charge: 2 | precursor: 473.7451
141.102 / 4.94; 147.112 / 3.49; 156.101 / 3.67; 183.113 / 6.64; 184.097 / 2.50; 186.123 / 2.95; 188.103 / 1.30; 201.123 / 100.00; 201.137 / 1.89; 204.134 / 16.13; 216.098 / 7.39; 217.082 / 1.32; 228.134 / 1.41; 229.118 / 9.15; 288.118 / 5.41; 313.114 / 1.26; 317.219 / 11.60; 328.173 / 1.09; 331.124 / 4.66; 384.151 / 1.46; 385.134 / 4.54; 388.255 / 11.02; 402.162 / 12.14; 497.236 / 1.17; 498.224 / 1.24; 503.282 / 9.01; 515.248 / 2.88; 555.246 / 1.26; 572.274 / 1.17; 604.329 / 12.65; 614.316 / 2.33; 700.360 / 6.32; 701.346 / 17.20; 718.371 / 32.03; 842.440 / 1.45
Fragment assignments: y(1) +K = 147.112 | y(2) +G = 204.134 | y(3) +L = 317.219 | y(4) +A = 388.255 | y(5) +D = 503.282 | y(6) +T = 604.329 | y(7) +N = 718.371 | b(2) +DL = 229.118 | y(2)-H2O = 186.123 | y(7)-H2O = 700.360 | y(7)-NH3 = 701.346 | a(2) = 201.123 | internal NT-CO = 188.103 | internal NT = 216.098 | internal TD = 217.082 | internal LN = 228.134 | internal TDA = 288.118 | internal NTD-H2O = 313.114 | internal NTD = 331.124 | internal NTDA = 402.162
Leading candidate: DLNTDALGK
How sure: confident
Mods: none; Formula: C39H67N11O16; Monoisotopic mass: 945.4767 Da; Explained intensity: 87%; Bond coverage: 7 of 8; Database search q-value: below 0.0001; Residues whose order the peaks leave open: D1-L2

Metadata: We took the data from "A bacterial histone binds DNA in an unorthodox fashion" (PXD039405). Conditions of this sample: organism: Bdellovibrio bacteriovorus; material: cells; extract: whole cell extract; method: Q Exactive, HCD, 120 min gradient. The protein sample was treated with trypsin for digestion. Method used for fragmentation: HCD.